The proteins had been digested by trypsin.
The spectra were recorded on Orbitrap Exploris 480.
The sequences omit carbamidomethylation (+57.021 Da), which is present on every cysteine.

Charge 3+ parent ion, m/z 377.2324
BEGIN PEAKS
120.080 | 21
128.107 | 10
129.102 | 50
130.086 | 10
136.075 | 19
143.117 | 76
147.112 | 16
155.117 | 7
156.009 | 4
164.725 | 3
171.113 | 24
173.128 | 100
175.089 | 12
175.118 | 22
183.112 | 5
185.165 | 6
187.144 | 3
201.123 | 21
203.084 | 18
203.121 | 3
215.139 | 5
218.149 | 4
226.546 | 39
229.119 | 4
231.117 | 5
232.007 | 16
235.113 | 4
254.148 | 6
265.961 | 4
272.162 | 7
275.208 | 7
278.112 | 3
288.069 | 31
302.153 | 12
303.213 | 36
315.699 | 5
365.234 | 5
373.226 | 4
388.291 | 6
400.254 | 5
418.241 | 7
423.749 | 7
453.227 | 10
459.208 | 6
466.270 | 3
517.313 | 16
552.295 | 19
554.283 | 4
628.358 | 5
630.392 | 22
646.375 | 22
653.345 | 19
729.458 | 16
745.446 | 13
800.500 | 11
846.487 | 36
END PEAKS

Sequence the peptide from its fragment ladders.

The precursor has m/z 377.2324 and charge 3+, which gives a neutral mass of 1128.675 Da.

In the y series, reading runs from the C-terminus and begins at water plus a proton (19.018):
y1 147.112: +128.094 = K
y2 275.208: +128.096 = K
y3 388.291: +113.083 = L/I
y5 646.375: +258.084 = a mass that would fit E + E
y6 745.446: +99.071 = V
y7 846.487: +101.041 = T
Difference between MH+ and the last y ion: 283.20 = a gap that this step does not resolve

So far the sequence reads <gap 283.20>TV<gap 258.084>LKK, with masses in place of the unread parts. I and L are not distinguished.

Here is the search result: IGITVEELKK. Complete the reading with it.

283.20 Da is IGI, whose residues add up to 283.190.
258.084 Da is EE, whose residues add up to 258.085.
Whole peptide: calculated 1128.675 Da, measured 1128.675.

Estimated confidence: confident
Peak annotations: [(147.112, "y(1)"), (275.208, "y(2)"), (388.291, "y(3)"), (646.375, "y(5)"), (745.446, "y(6)"), (373.226, "y(6)^2+"), (846.487, "y(7)"), (423.749, "y(7)^2+"), (171.113, "b(2)"), (129.102, "y(1)-18"), (130.086, "y(1)-17"), (628.358, "y(5)-18"), (143.117, "a(2)"), (254.148, "int(GIT-18)"), (272.162, "int(GIT)"), (459.208, "int(TVEE)")]